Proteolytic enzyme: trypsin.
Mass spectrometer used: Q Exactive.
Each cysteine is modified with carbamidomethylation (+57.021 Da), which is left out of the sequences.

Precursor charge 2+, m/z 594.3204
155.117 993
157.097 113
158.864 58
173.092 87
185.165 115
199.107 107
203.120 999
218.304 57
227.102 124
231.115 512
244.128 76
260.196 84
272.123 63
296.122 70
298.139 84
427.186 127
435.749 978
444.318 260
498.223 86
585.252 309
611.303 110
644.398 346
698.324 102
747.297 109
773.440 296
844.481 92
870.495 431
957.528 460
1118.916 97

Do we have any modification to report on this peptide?
No, none to report.

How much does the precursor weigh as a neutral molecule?
Multiplying (m/z − 1.00728) by 2 gives a neutral mass of 1186.626 Da.

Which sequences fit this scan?
VMSPEAEAILK
Confidence in the match: 99%
Lower-ranked matches: none close

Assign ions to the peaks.
199.107: PE-CO internal
203.120: a2
227.102: PE internal
231.115: b2
260.196: y2
272.123: AEA internal
298.139: PEA internal
435.749: y8^2+
444.318: y4
498.223: PEAEA internal
611.303: PEAEAI internal
644.398: y6
773.440: y7
870.495: y8
957.528: y9

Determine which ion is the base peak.
m/z 203.120 is a2: the first 2 residues (VM), charge 1+, minus CO.

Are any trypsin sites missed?
No, none.

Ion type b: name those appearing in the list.
b2.